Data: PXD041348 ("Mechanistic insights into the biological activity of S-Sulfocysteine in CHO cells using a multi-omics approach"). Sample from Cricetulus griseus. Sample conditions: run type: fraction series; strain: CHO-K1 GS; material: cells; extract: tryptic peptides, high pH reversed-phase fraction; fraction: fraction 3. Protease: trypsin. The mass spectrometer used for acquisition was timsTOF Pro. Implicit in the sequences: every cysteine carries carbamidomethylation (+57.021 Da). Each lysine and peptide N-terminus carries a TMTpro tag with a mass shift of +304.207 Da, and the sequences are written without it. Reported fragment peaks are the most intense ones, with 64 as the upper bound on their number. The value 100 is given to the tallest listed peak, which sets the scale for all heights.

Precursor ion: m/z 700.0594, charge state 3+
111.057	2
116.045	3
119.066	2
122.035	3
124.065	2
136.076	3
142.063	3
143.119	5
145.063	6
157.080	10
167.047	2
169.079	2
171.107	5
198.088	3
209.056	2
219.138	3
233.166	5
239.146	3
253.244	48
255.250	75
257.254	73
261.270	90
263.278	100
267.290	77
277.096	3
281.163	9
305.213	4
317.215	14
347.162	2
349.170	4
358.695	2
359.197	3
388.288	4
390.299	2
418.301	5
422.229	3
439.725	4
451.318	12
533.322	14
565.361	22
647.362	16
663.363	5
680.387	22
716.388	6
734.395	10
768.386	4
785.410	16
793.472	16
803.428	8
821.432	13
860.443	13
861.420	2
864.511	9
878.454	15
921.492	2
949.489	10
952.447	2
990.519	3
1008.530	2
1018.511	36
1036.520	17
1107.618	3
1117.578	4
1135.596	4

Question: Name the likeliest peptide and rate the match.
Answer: LDNSSGASVVAIDNK
How sure: firm

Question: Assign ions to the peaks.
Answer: 451.32: y1, 565.36: y2, 680.39: y3, 793.47: y4, 864.51: y5, 418.30: b1, 533.32: b2, 647.36: b3, 734.40: b4, 821.43: b5, 878.45: b6, 949.49: b7, 1036.52: b8, 1135.60: b9, 663.36: y3-NH3, 716.39: b4-H2O, 803.43: b5-H2O, 860.44: b6-H2O, 861.42: b6-NH3, 1018.51: b8-H2O, 1117.58: b9-H2O, 390.30: a1, 921.49: a7, 1008.53: a8, 305.21: intact tag

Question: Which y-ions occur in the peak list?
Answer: y1, y2, y3, y4 and y5.

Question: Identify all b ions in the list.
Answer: b1, b2, b3, b4, b5, b6, b7, b8 and b9.

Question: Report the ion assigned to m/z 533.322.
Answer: What appears at m/z 533.322 is b2, namely the first 2 residues (LD), charge 1+.